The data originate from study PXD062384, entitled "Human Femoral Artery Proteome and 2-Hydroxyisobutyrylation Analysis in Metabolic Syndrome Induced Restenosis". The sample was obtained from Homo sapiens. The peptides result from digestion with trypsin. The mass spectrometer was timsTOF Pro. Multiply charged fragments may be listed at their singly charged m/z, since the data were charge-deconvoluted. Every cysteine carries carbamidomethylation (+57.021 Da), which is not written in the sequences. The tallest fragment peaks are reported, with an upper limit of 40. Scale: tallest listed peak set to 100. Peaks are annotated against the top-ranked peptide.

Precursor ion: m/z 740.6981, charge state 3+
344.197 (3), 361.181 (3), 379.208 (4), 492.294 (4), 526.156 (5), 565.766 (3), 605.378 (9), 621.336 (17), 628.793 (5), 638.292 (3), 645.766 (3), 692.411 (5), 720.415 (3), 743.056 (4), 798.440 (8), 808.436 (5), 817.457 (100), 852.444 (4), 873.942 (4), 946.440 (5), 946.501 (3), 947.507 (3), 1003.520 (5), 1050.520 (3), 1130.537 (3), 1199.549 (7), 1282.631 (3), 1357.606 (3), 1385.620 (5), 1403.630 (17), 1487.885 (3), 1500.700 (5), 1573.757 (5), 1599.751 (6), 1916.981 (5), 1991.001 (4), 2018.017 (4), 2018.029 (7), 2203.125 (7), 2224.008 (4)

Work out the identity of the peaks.
344.197 -> internal-PVF, 361.181 -> y3, 379.208 -> b3, 492.294 -> b4, 565.766 -> b9^2, 605.378 -> b5, 621.336 -> y5, 628.793 -> b11-18^2, 692.411 -> b6, 720.415 -> y6, 817.457 -> y7, 852.444 -> b7, 946.501 -> y8, 947.507 -> y8+i, 1003.520 -> y9, 1130.537 -> b9, 1199.549 -> b10-18, 1385.620 -> b12-18, 1403.630 -> b12, 1500.700 -> b13, 1599.751 -> b14

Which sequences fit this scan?
LQHLLSCYDSGEPVFLGER [99%]

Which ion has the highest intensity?
m/z 817.457 is identified as y7, representing the last 7 residues (PVFLGER), charge 1+.

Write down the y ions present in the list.
y3, y5, y6, y7, y8 and y9.

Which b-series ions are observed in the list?
b3, b4, b5, b6, b7, b9, b12, b13 and b14.

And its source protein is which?
Beta-1,3-glucosyltransferase (B3GLCT, Q6Y288), residues 359 to 377.